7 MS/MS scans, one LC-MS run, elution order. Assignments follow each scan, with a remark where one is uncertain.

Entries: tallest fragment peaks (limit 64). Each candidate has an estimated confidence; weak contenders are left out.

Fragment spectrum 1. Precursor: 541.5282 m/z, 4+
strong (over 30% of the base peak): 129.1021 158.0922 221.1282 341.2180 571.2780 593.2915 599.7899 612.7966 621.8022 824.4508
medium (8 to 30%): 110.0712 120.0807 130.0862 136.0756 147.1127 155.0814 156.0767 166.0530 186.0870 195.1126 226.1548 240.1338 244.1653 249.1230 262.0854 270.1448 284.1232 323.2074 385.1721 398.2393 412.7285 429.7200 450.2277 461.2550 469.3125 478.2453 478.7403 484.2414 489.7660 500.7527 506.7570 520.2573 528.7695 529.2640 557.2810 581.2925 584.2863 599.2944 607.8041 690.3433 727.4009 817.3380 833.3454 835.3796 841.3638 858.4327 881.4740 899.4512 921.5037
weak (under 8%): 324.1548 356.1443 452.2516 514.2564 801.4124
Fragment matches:
ion	m/z
y1	147.1127
y5	571.2780
b10^2	529.2640
y1-18	129.1021
y1-17	130.0862
b10-18^2	520.2573
H immonium	110.0712
F immonium	120.0807
Call: AFSQSSHLAQHQRIHTGEK selected as M+1
Confidence in the match: 0.30

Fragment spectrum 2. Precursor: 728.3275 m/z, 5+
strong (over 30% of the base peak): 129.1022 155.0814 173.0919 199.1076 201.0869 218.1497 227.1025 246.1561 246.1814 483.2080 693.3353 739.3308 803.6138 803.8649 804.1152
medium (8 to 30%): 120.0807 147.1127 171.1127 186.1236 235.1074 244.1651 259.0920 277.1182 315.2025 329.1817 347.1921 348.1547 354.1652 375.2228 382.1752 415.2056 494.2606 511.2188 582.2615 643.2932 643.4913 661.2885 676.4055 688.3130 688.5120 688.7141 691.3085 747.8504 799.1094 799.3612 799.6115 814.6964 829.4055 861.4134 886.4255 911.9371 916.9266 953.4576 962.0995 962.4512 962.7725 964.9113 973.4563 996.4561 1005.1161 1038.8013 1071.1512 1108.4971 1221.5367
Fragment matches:
ion	m/z
y1	147.1127
y2	244.1651
y3	315.2025
y9	829.4055
y9^2	415.2056
y10	886.4255
y11	973.4563
y23^2	1108.4971
y23^3	739.3308
y25^2	1221.5367
y25^3	814.6964
y30^3	962.0995
y31^3	1005.1161
y32^3	1038.8013
y33^3	1071.1512
y35^5	688.3130
b2	201.0869
y1-18	129.1022
a2	173.0919
y35^5 isotope	688.5120
y35^5 2nd isotope	688.7141
Call: AEPEPTEGAEGKPEPPKDAEQEPAAASGPSTGGDAPK plus a calcium ion in place of two protons (+37.947 Da), site not determined
Confidence in the match: 0.40

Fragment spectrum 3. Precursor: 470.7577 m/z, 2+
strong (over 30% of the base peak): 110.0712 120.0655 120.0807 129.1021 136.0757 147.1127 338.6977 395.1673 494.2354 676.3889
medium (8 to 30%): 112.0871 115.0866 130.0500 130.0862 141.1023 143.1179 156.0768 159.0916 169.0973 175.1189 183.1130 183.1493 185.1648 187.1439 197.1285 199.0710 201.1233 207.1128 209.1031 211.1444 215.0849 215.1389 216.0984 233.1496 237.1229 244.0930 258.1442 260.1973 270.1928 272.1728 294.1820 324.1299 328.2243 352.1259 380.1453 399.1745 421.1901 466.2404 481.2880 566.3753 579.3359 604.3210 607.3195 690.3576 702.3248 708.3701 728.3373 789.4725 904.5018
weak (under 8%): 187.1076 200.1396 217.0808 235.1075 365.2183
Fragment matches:
ion	m/z
y1	120.0655
y2	233.1496
b2	209.1031
b3	324.1299
b4	395.1673
b5	494.2354
b6	607.3195
b7	708.3701
y2-18	215.1389
b7-18	690.3576
a5	466.2404
internal-LTL	328.2243
H immonium	110.0712
Call: AHDAVLTLT
Confidence in the match: 0.99

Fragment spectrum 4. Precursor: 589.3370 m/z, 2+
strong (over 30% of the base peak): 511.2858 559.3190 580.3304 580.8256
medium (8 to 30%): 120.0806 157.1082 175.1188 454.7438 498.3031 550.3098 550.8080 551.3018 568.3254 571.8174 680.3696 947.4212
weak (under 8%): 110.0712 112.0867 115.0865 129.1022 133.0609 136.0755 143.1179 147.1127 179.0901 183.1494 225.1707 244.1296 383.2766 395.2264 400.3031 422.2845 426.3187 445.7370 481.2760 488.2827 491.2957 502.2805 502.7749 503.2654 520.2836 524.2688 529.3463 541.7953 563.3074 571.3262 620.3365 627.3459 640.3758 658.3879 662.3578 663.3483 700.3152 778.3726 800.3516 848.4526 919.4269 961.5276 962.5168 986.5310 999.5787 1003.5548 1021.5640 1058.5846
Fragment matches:
ion	m/z
y1	175.1188
y4	529.3463
y5	680.3696
y7^2	454.7438
y8	1021.5640
y8^2	511.2858
b3	383.2766
b4	498.3031
b7^2	445.7370
b8	1003.5548
b8^2	502.2805
y1-18	157.1082
y5-18	662.3578
y5-17	663.3483
y6-17	778.3726
y8-17^2	502.7749
b4-17	481.2760
b8-17	986.5310
prec-18^2	580.3304
prec-17^2	580.8256
R-17 immonium	112.0867
Call: RLLDELQLR with a sodium ion in place of a proton (+21.982 Da) (unlocalised)
Confidence in the match: 0.90

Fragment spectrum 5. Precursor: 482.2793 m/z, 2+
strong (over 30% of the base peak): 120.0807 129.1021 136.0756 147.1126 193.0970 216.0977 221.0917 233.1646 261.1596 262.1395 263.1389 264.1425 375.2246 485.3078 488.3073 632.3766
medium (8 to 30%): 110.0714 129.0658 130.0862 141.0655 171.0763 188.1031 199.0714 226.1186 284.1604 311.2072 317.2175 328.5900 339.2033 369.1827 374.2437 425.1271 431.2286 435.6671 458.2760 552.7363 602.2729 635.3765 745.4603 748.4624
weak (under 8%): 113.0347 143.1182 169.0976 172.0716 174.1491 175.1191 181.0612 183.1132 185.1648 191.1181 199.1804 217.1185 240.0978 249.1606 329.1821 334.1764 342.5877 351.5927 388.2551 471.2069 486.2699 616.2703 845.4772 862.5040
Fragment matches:
ion	m/z
y1	147.1126
y2	262.1395
y3	375.2246
y4	488.3073
y5	635.3765
y6	748.4624
y7	862.5040
b2	216.0977
b3	329.1821
y1-18	129.1021
y1-17	130.0862
y7-17	845.4772
b2-17	199.0714
a2	188.1031
internal-LFI	374.2437
F immonium	120.0807
Call: TNLFILDK
Confidence in the match: 0.99

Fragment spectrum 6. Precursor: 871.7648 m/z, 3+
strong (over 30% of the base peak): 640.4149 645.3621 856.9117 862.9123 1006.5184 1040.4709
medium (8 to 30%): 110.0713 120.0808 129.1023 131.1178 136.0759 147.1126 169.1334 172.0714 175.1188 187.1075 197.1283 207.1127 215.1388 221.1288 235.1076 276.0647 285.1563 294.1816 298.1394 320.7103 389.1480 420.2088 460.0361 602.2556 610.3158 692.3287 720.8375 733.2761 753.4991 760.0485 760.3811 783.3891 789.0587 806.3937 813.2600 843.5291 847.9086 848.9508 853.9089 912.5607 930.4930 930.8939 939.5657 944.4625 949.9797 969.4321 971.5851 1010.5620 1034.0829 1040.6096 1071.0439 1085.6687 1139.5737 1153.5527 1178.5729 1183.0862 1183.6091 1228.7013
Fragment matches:
ion	m/z
y1	175.1188
y6	640.4149
y6^2	320.7103
y7	753.4991
y9	939.5657
y10	1040.6096
y12	1228.7013
y16^2	848.9508
y18^2	949.9797
y19^2	1006.5184
y20^2	1071.0439
y21^2	1139.5737
y21^3	760.0485
y22^2	1183.0862
y22^3	789.0587
b5	602.2556
b17^2	930.8939
a2	221.1288
H immonium	110.0713
F immonium	120.0808
y21^3 isotope	760.3811
Call: TFSHELSDFGLESTTGEIPVVAVR with a sodium ion in place of a proton (+21.982 Da) (unlocalised)
Confidence in the match: 0.90

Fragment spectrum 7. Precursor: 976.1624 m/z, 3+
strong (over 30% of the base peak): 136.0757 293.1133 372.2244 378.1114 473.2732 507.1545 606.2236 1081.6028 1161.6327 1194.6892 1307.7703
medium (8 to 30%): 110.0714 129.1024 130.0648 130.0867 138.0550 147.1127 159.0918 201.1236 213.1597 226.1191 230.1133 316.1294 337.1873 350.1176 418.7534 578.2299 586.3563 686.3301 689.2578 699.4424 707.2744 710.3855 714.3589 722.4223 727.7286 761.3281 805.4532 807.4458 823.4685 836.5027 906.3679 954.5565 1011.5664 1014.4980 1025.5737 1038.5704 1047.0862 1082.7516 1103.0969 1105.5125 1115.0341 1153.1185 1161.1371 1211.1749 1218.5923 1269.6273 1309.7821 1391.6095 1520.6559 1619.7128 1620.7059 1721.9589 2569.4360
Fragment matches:
ion	m/z
y1	147.1127
y3	372.2244
y4	473.2732
y5	586.3563
y6	699.4424
y7	836.5027
y7^2	418.7534
y10	1081.6028
y11	1194.6892
y12	1307.7703
y15	1721.9589
y21^2	1161.1371
b3	378.1114
b4	507.1545
b5	606.2236
b6	707.2744
b8	906.3679
b12	1391.6095
b13	1520.6559
b14	1619.7128
y1-18	129.1024
y1-17	130.0867
b6-18	689.2578
b20-18^2	1105.5125
b23-17^2	1269.6273
a3	350.1176
a5	578.2299
internal-VT	201.1236
internal-VL	213.1597
internal-PQ	226.1191
internal-TQ	230.1133
internal-YE	293.1133
internal-WE	316.1294
H immonium	110.0714
Y immonium	136.0757
W immonium	159.0918
y21^2 isotope	1161.6327
b14 isotope	1620.7059
Call: C[+39.9949]AYEVTQANGKWEVLIGSTHILTPQK
Confidence in the match: 0.70

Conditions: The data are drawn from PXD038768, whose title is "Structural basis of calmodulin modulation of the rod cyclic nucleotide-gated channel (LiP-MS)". The biological material was derived from Bos taurus. Limited proteolysis coupled to mass spectrometry (LiP-MS) was used to map structural changes in the rod cyclic nucleotide-gated channel when it binds calmodulin, directly in native bovine rod outer segment membranes. Membrane suspensions were incubated with increasing amounts of calmodulin (0-3 ug) and briefly digested with proteinase K (LiP), or mock-treated with water as trypsin-only controls, in quadruplicates. Experimental condition: material: rod outer segment membranes. enzyme=trypsin. MS/MS on Orbitrap Exploris 480, fragmentation by HCD.